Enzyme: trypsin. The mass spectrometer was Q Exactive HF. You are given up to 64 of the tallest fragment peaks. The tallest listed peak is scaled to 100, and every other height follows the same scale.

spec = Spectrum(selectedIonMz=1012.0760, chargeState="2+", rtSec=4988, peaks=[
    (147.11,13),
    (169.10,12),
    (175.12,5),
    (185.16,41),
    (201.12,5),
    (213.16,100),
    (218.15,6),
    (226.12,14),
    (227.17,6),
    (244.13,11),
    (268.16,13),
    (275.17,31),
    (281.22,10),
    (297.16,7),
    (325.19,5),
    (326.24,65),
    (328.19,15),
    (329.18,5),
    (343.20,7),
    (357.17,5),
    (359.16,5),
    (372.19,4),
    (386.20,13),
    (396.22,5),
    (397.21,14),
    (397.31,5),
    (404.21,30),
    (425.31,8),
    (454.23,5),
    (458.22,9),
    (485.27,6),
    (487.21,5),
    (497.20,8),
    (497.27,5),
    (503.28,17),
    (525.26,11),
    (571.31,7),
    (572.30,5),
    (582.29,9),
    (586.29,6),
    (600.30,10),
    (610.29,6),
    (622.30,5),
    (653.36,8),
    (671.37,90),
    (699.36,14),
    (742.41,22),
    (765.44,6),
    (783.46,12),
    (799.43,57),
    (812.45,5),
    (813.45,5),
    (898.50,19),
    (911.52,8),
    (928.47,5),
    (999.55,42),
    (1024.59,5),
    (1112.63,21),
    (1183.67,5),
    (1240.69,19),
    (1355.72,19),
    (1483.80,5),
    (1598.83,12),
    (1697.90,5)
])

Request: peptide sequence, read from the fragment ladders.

For the precursor at m/z 1012.0760 in charge state 2+, the neutral mass is 2022.137 Da.

Start at 19.018 (water plus a proton) and follow the y series from the C-terminus:
y1 147.11: +128.09 = K
y2 218.15: +71.04 = A
y3 275.17: +57.02 = G
y4 404.21: +129.04 = E
y5 503.28: +99.07 = V
y7 671.37: +168.09 = a gap that fits A + P (order open)
y8 742.41: +71.04 = A
y9 799.43: +57.02 = G
y10 898.50: +99.07 = V
y11 999.55: +101.05 = T
y12 1112.63: +113.08 = L/I
y13 1183.67: +71.04 = A
y14 1240.69: +57.02 = G
y15 1355.72: +115.03 = D
y16 1483.80: +128.08 = K
y17 1598.83: +115.03 = D
y18 1697.90: +99.07 = V
Step from the final y ion to the whole peptide (MH+): 325.24 = a gap (residues unknown)

The b ladder begins at 1.007 (a proton) and is read from the N-terminus:
b2 213.16: +212.15 = a gap that fits L/I + V (order open)
b3 326.24: +113.08 = L/I
b4 425.31: +99.07 = V
b? 783.46: +358.15 = a gap (residues unknown)
b? 911.52: +128.06 = a gap that fits Q, or A + G (order open)

Reading, N- to C-terminus: [gap 212.15]LVDKDGALTVGA[gap 168.09]VEGAK (unresolved stretches are given as masses). Read L as L or I.

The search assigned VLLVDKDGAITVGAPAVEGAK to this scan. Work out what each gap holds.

Gap 212.15 -> VL (212.152)
Gap 168.09 -> PA (168.090)
Peptide mass: 2022.136 Da (calculated).

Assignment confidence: 99%
Fragment matches: 147.11 y1, 169.10 AP internal, 185.16 a2, 201.12 y2-NH3, 213.16 b2, 218.15 y2, 226.12 GAP internal, 227.17 LL internal, 244.13 DK internal, 268.16 PAV internal, 275.17 y3, 297.16 GAPA internal, 325.19 VGAP internal, 326.24 b3, 328.19 LVD internal, 329.18 TVGA internal, 343.20 VDK internal, 359.16 DKD internal, 372.19 KDGA internal, 386.20 y4-H2O, 397.21 PAVE internal, 397.31 a4, 404.21 y4, 425.31 b4, 454.23 PAVEG internal, 458.22 VDKD internal, 485.27 y5-H2O, 503.28 y5, 525.26 PAVEGA internal, 653.36 y7-H2O, 671.37 y7, 742.41 y8, 765.44 b7-H2O, 783.46 b7, 799.43 y9, 898.50 y10, 911.52 b9, 999.55 y11, 1112.63 y12, 1183.67 y13, 1240.69 y14, 1355.72 y15, 1483.80 y16, 1598.83 y17, 1697.90 y18